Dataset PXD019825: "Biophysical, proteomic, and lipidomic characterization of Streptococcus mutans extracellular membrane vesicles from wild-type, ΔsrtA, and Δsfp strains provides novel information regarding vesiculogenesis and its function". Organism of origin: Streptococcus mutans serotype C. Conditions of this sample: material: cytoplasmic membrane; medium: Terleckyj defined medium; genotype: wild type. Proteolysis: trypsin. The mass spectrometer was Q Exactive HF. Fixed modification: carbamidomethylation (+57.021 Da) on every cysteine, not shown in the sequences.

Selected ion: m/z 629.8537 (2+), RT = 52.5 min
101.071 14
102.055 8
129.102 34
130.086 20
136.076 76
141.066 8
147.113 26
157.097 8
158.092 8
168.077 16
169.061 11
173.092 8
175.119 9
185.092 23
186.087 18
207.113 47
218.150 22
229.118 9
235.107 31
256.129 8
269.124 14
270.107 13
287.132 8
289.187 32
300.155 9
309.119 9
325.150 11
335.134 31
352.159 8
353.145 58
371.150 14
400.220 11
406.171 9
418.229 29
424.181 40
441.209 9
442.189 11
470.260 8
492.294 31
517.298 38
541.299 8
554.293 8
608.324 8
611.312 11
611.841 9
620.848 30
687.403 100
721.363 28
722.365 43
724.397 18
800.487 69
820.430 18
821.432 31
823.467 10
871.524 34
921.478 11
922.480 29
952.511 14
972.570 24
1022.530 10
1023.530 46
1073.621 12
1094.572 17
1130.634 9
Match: QGTTALGIVEAAK
Conf.: 0.99
Monoisotopic mass: 1257.6929 Da
Mass error: -0.0 ppm
Backbone bonds with an ion: 11 of 12
Source protein: Peptide cleavage/export ABC transporter (IGS65_006450, A0AAX1K0V4)
Location: 91-103
Taxon: Streptococcus mutans
Residues whose order the peaks leave open: G7-I8
Assigned peaks: 687.403 (y7), 800.487 (y8), 517.298 (y5), 129.102 (y1-H2O), 871.524 (y9), 289.187 (y3), 620.848 (parent-H2O++), 418.229 (y4), 147.113 (y1), 972.570 (y10), 218.150 (y2), 130.086 (y1-NH3), 724.397 (b8-H2O), 186.087 (b2), 168.077 (b2-H2O), 101.071 (a1), 269.124 (b3-H2O), 952.511 (b10-H2O), 270.107 (b3-NH3), 1073.621 (y11), 442.189 (b5-NH3), 169.061 (b2-NH3), 611.312 (b7-H2O), 400.220 (y4-H2O), 823.467 (b9-H2O), 1130.634 (y12), 300.155 (VEA internal), 229.118 (VE internal), 441.209 (b5-H2O), 173.092 (TA internal), 287.132 (b3), 554.293 (b6-H2O), 158.092 (a2), 102.055 (Imm-E)
Another precursor seems to contribute: YATTVNDGIFR/2 at m/z 628.82, with 175.119 (y1), 235.107 (b2), 492.294 (y4), 721.363 (y6), 820.430 (y7), 921.478 (y8), 1022.530 (y9)